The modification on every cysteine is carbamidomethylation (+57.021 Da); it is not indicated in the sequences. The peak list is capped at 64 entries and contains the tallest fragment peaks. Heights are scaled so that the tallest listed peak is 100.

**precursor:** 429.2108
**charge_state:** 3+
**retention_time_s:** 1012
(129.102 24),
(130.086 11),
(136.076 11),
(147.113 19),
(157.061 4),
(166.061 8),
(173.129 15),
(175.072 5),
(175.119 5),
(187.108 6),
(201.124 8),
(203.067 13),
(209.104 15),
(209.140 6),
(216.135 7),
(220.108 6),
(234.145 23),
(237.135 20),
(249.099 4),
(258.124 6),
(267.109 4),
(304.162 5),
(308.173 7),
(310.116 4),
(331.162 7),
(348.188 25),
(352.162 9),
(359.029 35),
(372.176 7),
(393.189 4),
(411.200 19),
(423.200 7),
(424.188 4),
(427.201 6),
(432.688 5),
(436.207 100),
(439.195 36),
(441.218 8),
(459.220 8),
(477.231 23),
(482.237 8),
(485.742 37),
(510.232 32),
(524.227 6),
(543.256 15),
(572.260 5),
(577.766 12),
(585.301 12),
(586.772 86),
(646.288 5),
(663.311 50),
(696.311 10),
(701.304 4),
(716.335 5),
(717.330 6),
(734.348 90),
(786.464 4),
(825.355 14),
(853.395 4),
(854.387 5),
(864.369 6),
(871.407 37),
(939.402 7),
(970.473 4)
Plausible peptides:
1. ISDVHAWENSK (0.99)
Chemical formula: C56H84N16O19; Monoisotopic mass: 1284.6099 Da; Error: +0.5 ppm; Matched intensity: 75%; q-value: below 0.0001; Protein's organism: Arabidopsis thaliana; Observed mass: 1284.611 Da
Peak assignments:
y(1)-H2O+ 129.102
y(1)-NH3+ 130.086
y(1)+ 147.113
a(2)+ 173.129
int. SD-CO 175.072
b(2)+ 201.124
int. SD 203.067
int. HA 209.104
int. VH-CO 209.140
y(2)-H2O+ 216.135
y(2)+ 234.145
int. VH 237.135
int. AW 258.124
int. VHA 308.173
y(3)-NH3+ 331.162
y(3)+ 348.188
int. DVH 352.162
int. DVHA 423.200
y(7)-H2O++ 427.201
y(7)++ 436.207
int. SDVH 439.195
y(4)-H2O+ 459.220
y(4)+ 477.231
y(8)++ 485.742
int. HAWE 524.227
y(9)++ 543.256
y(10)-H2O++ 577.766
y(10)++ 586.772
y(5)-NH3+ 646.288
y(5)+ 663.311
y(6)-H2O+ 716.335
y(6)+ 734.348
y(7)-H2O+ 853.395
y(7)-NH3+ 854.387
y(7)+ 871.407
y(8)+ 970.473

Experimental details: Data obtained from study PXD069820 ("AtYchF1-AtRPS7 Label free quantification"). Organism(s): Arabidopsis thaliana. Experimental condition: material: whole seedlings; time: 11 days old. Digest: trypsin. Spectra from Orbitrap Fusion Lumos, fragmentation method HCD.